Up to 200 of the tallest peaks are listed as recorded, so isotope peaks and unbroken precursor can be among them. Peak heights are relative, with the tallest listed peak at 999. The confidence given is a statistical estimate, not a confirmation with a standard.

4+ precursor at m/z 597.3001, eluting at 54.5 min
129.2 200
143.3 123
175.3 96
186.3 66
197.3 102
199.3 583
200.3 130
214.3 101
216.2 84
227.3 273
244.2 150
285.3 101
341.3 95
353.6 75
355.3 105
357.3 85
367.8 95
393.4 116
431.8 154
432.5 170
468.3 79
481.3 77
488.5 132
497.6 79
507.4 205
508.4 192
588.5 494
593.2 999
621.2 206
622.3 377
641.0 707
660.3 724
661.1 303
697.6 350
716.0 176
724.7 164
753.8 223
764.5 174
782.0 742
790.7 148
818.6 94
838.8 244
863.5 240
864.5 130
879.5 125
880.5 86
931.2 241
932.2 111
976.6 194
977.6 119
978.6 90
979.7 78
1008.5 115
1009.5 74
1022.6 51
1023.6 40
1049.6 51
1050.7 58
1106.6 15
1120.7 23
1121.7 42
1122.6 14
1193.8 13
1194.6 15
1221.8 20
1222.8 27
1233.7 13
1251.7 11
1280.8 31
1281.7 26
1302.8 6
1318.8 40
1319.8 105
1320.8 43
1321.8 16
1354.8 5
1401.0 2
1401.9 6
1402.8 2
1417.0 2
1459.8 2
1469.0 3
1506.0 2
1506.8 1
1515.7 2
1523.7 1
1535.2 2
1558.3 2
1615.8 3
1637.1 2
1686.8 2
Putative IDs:
#1 NGSLLHEELIAC(cam)SDGKYNPIR - strong, 95%
PTMs: carbamidomethylation on C12
Monoisotopic mass: 2385.1747 Da
Matched intensity: 37%
Protein match: At3g52530 (ZRK11, Q9SVD4)
Protein positions: 18-38
Peak identities:
175.3  y_1
1049.6  y_9
1280.8  y_11
641.0  y_11^2
697.6  y_12^2
753.8  y_13^2
818.6  y_14^2
1008.5  y_17^2
622.3  b_6
1106.6  b_10
481.3  y_4-H2O
355.3  b_4-NH3
468.3  b_5-NH3
976.6  b_9-NH3
660.3  b_12-H2O^2
790.7  y_6 or b_15-NH3^2
593.2  precursor-H2O^4
977.6  b_9-NH3 13C
1281.7  y_11 13C

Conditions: The origin of the sample is Arabidopsis thaliana. Conditions of this sample: material: seedlings; time: 10 days old. Digestion of the proteins employed trypsin. Data acquired on Orbitrap Fusion. Low-resolution MS/MS; allow 0.5 m/z on fragment masses.